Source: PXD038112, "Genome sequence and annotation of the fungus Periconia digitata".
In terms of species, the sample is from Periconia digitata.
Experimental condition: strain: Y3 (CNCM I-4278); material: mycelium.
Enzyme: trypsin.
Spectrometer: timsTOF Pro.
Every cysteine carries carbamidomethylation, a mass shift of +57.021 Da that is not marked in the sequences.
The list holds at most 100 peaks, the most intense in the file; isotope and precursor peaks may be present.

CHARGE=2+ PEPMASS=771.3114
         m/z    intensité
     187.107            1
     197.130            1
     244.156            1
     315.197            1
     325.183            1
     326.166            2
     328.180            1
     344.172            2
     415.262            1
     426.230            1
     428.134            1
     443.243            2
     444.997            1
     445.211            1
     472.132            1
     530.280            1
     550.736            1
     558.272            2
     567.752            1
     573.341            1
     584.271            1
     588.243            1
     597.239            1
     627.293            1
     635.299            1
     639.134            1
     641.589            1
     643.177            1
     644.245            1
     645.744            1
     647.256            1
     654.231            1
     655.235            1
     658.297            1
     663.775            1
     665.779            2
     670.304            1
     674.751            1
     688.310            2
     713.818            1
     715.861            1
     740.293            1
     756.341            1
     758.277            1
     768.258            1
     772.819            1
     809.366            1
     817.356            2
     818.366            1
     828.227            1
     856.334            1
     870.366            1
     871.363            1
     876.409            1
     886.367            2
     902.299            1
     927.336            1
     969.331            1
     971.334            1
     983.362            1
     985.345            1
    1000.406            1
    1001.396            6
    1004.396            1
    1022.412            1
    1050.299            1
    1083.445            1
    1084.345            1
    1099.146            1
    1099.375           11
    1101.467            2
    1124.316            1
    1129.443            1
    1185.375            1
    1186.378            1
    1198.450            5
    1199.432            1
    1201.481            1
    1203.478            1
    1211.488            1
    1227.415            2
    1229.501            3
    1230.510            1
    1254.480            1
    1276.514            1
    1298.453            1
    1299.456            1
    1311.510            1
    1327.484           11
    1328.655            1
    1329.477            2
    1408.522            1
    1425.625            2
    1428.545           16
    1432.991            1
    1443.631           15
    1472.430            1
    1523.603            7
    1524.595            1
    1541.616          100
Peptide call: ITEVDS[Phospho]EDEEAPK
Match confidence: 99%
Runners-up: none in contention
Modifications: phosphorylation on S6 | Chemical formula: C60H97N14O31P | Share of listed intensity explained: 74% | Bond coverage: 10 of 12 | Protein match: peptidylprolyl isomerase (PDIGIT_LOCUS8617, A0A9W4UJS7) | Organism: Periconia digitata
Peak identities: 197.130: b(2)-H2O; 315.197: y(3); 326.166: b(3)-H2O; 426.230: y(4)-H2O; 443.243: b(4); 530.280: a(5); 550.736: y(10)-H3PO4 2+; 558.272: b(5); 627.293: b(6)-H3PO4; 655.235: y(11)-H2O 2+; 665.779: y(12)-H3PO4 2+; 670.304: y(6)-H2O; 688.310: y(6); 756.341: b(7)-H3PO4; 817.356: y(7); 818.366: y(7) isotope; 871.363: b(8)-H3PO4; 886.367: y(8)-H3PO4; 969.331: b(8); 1000.406: b(9)-H3PO4; 1001.396: y(9)-H3PO4; 1099.375: y(9); 1129.443: b(10)-H3PO4; 1198.450: y(10); 1199.432: a(10); 1227.415: b(10); 1229.501: y(11)-H3PO4; 1230.510: y(11)-H3PO4 isotope; 1298.453: b(11); 1299.456: b(11) isotope; 1327.484: y(11); 1428.545: y(12); 1541.616: precursor